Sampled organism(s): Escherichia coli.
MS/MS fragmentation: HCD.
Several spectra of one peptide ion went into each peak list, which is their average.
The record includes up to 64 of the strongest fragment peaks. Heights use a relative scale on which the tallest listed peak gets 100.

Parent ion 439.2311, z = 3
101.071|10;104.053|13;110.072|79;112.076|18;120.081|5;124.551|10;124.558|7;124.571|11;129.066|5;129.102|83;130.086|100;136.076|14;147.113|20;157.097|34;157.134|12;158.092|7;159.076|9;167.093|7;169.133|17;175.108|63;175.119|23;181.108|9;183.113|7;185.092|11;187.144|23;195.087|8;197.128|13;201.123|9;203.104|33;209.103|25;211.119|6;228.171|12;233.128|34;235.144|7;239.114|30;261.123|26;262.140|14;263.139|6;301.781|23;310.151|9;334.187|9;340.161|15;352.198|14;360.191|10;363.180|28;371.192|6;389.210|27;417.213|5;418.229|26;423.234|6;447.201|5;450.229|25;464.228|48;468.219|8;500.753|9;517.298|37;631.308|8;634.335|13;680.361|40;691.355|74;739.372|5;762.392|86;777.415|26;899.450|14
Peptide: TTLTHAGGITGMR
Reliability: 0.99
Protein: Starvation-sensing protein RspA (rspA, P38104) | Protein's organism: Escherichia coli | Order taken from the database: G11-M12
Ions assigned: 175.119 -> y1, 363.180 -> y3, 464.228 -> y4, 634.335 -> y6, 691.355 -> y7, 762.392 -> y8, 899.450 -> y9, 450.229 -> y9 2+, 500.753 -> y10 2+, 203.104 -> b2, 739.372 -> b8, 158.092 -> y1-NH3, 447.201 -> y4-NH3, 185.092 -> b2-H2O, 175.108 -> a2, 310.151 -> int THA, 334.187 -> int LTH-H2O, 352.198 -> int LTH, 423.234 -> int LTHA, 104.053 -> imm. M, 110.072 -> imm. H